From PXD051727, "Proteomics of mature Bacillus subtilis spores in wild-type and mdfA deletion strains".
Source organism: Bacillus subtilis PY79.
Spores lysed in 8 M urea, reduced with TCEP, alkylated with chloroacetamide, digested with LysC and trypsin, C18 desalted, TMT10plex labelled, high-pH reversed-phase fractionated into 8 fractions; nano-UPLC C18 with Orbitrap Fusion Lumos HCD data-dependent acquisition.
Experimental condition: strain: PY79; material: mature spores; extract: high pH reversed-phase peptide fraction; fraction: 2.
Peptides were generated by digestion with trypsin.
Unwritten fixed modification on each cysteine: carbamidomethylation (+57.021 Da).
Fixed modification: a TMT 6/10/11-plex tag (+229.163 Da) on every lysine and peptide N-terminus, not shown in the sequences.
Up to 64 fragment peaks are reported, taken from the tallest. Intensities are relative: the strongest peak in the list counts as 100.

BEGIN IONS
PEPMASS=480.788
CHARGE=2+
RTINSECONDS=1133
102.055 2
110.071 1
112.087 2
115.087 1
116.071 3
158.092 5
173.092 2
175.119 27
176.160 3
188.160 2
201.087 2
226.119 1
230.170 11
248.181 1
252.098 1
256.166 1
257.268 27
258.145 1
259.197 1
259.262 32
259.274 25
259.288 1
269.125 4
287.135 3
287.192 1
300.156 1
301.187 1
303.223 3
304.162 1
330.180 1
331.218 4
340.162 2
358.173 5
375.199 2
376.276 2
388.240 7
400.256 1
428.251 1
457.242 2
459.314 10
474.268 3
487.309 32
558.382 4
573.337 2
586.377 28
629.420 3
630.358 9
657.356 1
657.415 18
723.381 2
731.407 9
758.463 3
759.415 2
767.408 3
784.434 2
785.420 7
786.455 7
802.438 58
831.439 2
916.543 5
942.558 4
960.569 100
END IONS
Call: TGVVAER, confident, 99%
PTMs: only the fixed ones
Molecular formula: C38[13C]4H74N11[15N]O13
Theoretical neutral mass: 959.5603 Da
Cleavages seen: 6 of 6
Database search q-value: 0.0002
Protein match: NADH dehydrogenase (ahpF, P42974)
Protein's organism: Bacillus subtilis
Neutral mass: 959.561 Da
Peaks accounted for:
mz,ion
960.569,prec
487.309,b3
586.377,b4
175.119,y1
657.415,b5
230.170,intact tag
459.314,a3
630.358,y6
388.240,b2
786.455,b6
158.092,y1-17
358.173,y3-17
558.382,a4
331.218,b1
287.135,y2-17
474.268,y4
758.463,a6
303.223,a1
629.420,a5
375.199,y3
457.242,y4-17
573.337,y5
112.087,imm. R-17
102.055,imm. E
304.162,y2
256.166,internal GVV
300.156,internal VAE